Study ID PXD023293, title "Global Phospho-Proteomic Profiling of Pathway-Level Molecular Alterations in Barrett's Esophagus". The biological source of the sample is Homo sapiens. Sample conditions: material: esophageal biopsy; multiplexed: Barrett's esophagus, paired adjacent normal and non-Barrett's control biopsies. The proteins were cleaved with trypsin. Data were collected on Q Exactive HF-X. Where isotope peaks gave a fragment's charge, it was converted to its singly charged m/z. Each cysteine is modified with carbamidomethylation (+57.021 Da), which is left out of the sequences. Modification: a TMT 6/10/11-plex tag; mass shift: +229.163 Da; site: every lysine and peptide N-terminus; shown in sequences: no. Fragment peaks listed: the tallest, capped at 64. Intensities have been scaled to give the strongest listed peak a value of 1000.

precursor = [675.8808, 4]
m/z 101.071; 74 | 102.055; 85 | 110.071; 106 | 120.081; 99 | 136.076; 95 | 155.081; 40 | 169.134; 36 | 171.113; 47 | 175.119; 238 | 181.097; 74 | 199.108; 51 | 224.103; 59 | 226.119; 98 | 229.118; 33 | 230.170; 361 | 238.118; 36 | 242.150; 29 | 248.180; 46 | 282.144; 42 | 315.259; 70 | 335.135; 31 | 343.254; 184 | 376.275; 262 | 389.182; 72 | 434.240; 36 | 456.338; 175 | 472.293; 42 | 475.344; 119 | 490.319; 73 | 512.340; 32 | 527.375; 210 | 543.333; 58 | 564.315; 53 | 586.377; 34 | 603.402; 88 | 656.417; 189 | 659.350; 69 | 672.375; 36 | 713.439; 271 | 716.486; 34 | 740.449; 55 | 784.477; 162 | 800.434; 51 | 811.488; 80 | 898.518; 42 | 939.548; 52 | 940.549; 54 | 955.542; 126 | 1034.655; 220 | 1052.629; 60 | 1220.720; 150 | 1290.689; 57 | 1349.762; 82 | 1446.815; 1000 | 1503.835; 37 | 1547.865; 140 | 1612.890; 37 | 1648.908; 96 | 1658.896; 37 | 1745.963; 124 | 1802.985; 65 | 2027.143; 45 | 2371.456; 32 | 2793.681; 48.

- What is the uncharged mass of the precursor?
  From (m/z − 1.00728) × 4 we get 2699.494 Da.

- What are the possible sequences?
  IIAEGANGPTTPEADKIFLER
Estimated confidence: confident, 99%

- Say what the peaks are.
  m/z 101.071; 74 unassigned | 102.055; 85 imm(E) | 110.071; 106 unassigned | 120.081; 99 imm(F) | 136.076; 95 unassigned | 155.081; 40 int(GP) | 169.134; 36 unassigned | 171.113; 47 int(PT-CO) | 175.119; 238 y(1) | 181.097; 74 int(PT-H2O) | 199.108; 51 int(PT) | 224.103; 59 unassigned | 226.119; 98 unassigned | 229.118; 33 unassigned | 230.170; 361 whole tag | 238.118; 36 unassigned | 242.150; 29 unassigned | 248.180; 46 unassigned | 282.144; 42 unassigned | 315.259; 70 a(1) | 335.135; 31 unassigned | 343.254; 184 b(1) | 376.275; 262 unassigned | 389.182; 72 unassigned | 434.240; 36 unassigned | 456.338; 175 b(2) | 472.293; 42 unassigned | 475.344; 119 unassigned | 490.319; 73 unassigned | 512.340; 32 unassigned | 527.375; 210 b(3) | 543.333; 58 unassigned | 564.315; 53 y(4) | 586.377; 34 int(DKI) | 603.402; 88 unassigned | 656.417; 189 b(4) | 659.350; 69 unassigned | 672.375; 36 unassigned | 713.439; 271 b(5) | 716.486; 34 unassigned | 740.449; 55 unassigned | 784.477; 162 b(6) | 800.434; 51 unassigned | 811.488; 80 unassigned | 898.518; 42 b(7) | 939.548; 52 unassigned | 940.549; 54 unassigned | 955.542; 126 b(8) | 1034.655; 220 y(6) | 1052.629; 60 unassigned | 1220.720; 150 y(8) | 1290.689; 57 unassigned | 1349.762; 82 y(9) | 1446.815; 1000 y(10) | 1503.835; 37 unassigned | 1547.865; 140 y(11) | 1612.890; 37 unassigned | 1648.908; 96 y(12) | 1658.896; 37 unassigned | 1745.963; 124 y(13) | 1802.985; 65 y(14) | 2027.143; 45 unassigned | 2371.456; 32 unassigned | 2793.681; 48 unassigned.